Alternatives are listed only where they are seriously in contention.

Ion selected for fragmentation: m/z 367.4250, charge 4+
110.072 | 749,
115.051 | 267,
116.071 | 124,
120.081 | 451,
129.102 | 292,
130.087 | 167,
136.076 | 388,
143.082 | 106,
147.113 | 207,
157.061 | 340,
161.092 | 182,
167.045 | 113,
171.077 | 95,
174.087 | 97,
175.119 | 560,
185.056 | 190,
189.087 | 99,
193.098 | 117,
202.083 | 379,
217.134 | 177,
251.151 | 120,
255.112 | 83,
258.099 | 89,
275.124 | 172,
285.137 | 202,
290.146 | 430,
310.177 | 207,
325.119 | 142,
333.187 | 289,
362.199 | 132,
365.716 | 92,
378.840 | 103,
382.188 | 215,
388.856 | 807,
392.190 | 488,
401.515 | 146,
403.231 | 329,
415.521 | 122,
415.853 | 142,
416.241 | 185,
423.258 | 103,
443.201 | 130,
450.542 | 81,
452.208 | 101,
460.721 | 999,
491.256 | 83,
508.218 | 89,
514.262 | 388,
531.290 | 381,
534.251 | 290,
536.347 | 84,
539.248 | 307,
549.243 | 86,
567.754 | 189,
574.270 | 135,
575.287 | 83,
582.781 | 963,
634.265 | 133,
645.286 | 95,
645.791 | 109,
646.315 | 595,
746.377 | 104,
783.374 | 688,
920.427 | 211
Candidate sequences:
  TSNPFHHDQLDR (confident, 99%)
Molecular formula: C62H91N21O21; Theoretical neutral mass: 1465.6698 Da; Precursor mass error: +0.7 ppm; Matched intensity: 61%; Cleavages seen: 10 of 11; Protein match: Cyclin-dependent kinase 19 (CDK19, Q9BWU1); Protein positions: 243-254; Protein's organism: Homo sapiens; Neutral mass: 1465.671 Da; Stretches of unproven order: T1-S2
Identified fragments:
175.119  y1
290.146  y2
403.231  y3
531.290  y4
646.315  y5
783.374  y6
392.190  y6++
920.427  y7
460.721  y7++
534.251  y8++
582.781  y9++
388.856  y9+++
189.087  b2
514.262  y4-NH3
452.208  y7-NH3++
574.270  y9-NH3++
171.077  b2-H2O
161.092  a2
174.087  int SN-CO
202.083  int SN
275.124  int HH
382.188  int PFH
110.072  imm. H
120.081  imm. F

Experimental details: Sample species: Homo sapiens. Protein cleavage by trypsin. MS/MS fragmentation: HCD.